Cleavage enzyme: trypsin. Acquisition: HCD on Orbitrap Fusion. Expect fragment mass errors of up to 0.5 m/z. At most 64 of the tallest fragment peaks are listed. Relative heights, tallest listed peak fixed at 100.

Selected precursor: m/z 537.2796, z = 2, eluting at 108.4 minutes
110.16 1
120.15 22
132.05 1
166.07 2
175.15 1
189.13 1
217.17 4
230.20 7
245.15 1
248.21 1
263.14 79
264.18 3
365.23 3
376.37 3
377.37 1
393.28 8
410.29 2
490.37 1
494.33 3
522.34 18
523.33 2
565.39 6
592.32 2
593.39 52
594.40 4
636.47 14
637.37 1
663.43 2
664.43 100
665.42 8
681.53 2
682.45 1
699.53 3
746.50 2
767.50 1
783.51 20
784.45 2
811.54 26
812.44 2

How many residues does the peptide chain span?
Residue count: 7.

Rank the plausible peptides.
[TMT6plex]-HALIM[Oxidation]DE
Certainty: 0.85

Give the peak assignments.
y2 263.14 | y5 636.47 | y5 isotope 637.37 | b4 664.43 | b4 isotope 665.42 | a5 783.51 | b5 811.54 | b5 isotope 812.44